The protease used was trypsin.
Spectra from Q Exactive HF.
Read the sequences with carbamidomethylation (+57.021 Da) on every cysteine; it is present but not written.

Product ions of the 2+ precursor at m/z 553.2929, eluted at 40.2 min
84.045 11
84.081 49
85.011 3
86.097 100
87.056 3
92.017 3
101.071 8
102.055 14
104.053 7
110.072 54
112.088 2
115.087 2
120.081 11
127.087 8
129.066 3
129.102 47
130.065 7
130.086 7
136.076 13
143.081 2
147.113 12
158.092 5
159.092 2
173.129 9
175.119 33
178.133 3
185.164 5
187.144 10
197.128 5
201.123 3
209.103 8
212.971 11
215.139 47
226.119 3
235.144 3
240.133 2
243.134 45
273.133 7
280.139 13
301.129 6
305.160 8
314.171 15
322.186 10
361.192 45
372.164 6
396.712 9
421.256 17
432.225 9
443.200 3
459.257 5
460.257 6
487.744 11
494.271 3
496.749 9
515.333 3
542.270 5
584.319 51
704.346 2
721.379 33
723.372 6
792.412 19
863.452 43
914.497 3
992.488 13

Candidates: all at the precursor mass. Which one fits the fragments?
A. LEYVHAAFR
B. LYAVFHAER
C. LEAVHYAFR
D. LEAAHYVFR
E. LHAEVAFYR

Chosen: D (LEAAHYVFR). The number of matched b and y ions is 7 for A, 3 for B, 10 for C, 14 for D and 5 for E.

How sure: very high, 99%
Fragment annotation:
* 175.119 = y1
* 322.186 = y2
* 421.256 = y3
* 584.319 = y4
* 721.379 = y5
* 361.192 = y5²⁺
* 792.412 = y6
* 396.712 = y6²⁺
* 863.452 = y7
* 432.225 = y7²⁺
* 992.488 = y8
* 496.749 = y8²⁺
* 243.134 = b2
* 314.171 = b3
* 158.092 = y1-NH3
* 305.160 = y2-NH3
* 704.346 = y5-NH3
* 487.744 = y8-H2O²⁺
* 215.139 = a2
* 115.087 = int AA-CO
* 143.081 = int AA
* 209.103 = int AH
* 273.133 = int HY-CO
* 280.139 = int AAH
* 301.129 = int HY
* 372.164 = int AHY
* 443.200 = int AAHY
* 84.045 = immonium E-H2O
* 86.097 = immonium L/I
* 102.055 = immonium E
* 110.072 = immonium H
* 112.088 = immonium R-NH3
* 120.081 = immonium F
* 136.076 = immonium Y